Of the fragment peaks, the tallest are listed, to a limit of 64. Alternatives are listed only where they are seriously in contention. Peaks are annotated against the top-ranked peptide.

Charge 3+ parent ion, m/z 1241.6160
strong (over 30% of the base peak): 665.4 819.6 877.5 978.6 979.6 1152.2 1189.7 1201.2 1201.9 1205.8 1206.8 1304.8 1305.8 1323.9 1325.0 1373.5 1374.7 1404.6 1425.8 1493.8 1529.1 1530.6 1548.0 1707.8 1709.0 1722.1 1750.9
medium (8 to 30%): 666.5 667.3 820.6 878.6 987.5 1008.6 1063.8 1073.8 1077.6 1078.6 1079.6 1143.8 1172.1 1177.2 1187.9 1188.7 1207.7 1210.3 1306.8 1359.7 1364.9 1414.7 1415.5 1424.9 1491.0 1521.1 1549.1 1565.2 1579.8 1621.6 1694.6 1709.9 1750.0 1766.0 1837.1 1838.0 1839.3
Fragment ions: 665.4 = y5; 666.5 = y5+i; 877.5 = y7; 878.6 = y7+i; 978.6 = y8; 979.6 = y8+i; 987.5 = y17²⁺; 1008.6 = b19²⁺; 1063.8 = y19-H2O²⁺; 1077.6 = y9; 1143.8 = y21²⁺; 1177.2 = y33³⁺; 1188.7 = y10-NH3; 1189.7 = b11; 1201.2 = b23-H2O²⁺; 1205.8 = y10; 1206.8 = y10+i; 1210.3 = b23²⁺; 1304.8 = y11; 1305.8 = y11+i; 1323.9 = b25²⁺; 1373.5 = b26²⁺; 1414.7 = b27-H2O²⁺; 1424.9 = y26²⁺; 1491.0 = y13; 1529.1 = y28²⁺; 1548.0 = y14; 1549.1 = y14+i; 1579.8 = b15; 1621.6 = y30²⁺; 1707.8 = y15; 1709.0 = y15+i; 1750.0 = b17; 1766.0 = b33-H2O²⁺; 1837.1 = y16; 1838.0 = y16+i
Top candidate: H(cam)SSLNAAHNTVTFAAGLHEC(cam)GSVVQVTPDTLIYR (weak); HSSLNAAH(cam)NTVTFAAGLHEC(cam)GSVVQVTPDTLIYR (very weak); (cam)-HSSLNAAHNTVTFAAGLHEC(cam)GSVVQVTPDTLIYR (very weak)
The peaks do not settle the modification site.
Neutral mass: 3721.826 Da

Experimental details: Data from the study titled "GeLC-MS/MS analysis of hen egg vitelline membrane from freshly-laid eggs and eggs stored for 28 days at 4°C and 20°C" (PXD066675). Taxon: Gallus gallus. Recorded for this sample: strain: Lohmann Tradition laying hens; material: egg vitelline membrane; time: 28 days storage; treatment: storage at 20 °C. Proteolytic enzyme: trypsin. The measurements were made on LTQ Orbitrap Velos. Fragment tolerance: 0.5 m/z.